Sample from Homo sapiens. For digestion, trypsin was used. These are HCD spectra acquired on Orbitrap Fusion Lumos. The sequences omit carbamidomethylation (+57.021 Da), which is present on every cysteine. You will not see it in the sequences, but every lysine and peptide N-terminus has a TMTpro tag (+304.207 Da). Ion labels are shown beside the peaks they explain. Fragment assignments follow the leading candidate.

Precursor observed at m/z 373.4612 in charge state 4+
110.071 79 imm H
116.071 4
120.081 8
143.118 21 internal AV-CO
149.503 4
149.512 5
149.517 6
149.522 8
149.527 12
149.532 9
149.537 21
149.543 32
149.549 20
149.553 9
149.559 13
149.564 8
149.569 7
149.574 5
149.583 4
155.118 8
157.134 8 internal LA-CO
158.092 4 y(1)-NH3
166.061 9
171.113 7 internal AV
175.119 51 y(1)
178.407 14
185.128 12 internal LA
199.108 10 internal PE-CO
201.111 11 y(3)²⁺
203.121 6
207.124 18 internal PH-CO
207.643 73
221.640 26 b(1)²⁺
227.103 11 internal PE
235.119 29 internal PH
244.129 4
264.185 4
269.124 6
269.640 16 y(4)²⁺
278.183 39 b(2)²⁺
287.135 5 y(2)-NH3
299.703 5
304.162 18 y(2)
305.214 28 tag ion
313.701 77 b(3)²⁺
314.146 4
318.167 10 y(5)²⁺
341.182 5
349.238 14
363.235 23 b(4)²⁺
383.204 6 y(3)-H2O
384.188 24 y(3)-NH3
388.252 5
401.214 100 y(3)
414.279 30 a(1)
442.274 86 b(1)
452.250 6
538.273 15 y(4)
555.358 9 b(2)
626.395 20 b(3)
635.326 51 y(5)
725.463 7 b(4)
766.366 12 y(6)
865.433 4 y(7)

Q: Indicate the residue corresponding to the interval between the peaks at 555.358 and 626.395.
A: The two peaks differ by 71.037; this matches alanine (A), residue mass 71.037.

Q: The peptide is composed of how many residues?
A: It has 10 residues.

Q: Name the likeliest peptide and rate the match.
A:
1) HLAVMPHPER, 99%